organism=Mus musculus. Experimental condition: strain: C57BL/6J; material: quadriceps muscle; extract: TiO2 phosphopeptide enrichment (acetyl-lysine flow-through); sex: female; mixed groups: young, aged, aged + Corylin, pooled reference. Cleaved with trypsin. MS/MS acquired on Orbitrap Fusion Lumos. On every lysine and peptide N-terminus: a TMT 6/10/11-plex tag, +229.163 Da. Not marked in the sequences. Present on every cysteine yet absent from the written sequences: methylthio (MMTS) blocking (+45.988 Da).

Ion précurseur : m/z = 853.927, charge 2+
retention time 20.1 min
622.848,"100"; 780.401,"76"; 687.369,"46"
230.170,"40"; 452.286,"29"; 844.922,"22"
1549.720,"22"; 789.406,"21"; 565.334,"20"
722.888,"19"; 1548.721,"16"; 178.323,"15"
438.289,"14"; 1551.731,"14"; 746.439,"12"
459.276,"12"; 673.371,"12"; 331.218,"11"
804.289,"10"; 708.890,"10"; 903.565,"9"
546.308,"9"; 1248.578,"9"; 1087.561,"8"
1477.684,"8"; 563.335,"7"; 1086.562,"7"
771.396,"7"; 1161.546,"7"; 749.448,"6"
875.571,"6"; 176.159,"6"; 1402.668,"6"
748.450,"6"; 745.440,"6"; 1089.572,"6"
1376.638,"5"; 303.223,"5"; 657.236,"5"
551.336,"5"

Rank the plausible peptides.
#1 TQSKPEDEADE (confident)

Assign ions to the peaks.
- 230.170: intact tag
- 303.223: a1
- 331.218: b1
- 459.276: b2
- 546.308: b3
- 565.334: b6^2
- 622.848: b7^2
- 657.236: int(PEDEAD)
- 687.369: b8^2
- 722.888: b9^2
- 771.396: b10-H2O^2
- 780.401: b10^2
- 804.289: y7
- 844.922: precursor-H2O^2
- 875.571: a4
- 903.565: b4
- 1161.546: y8
- 1248.578: y9
- 1376.638: y10

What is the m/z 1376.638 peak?
Peak m/z 1376.638 -> y10: the last 10 residues (QSKPEDEADE), charge 1+.

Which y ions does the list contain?
y7, y8, y9 and y10.

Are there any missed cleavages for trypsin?
Zero.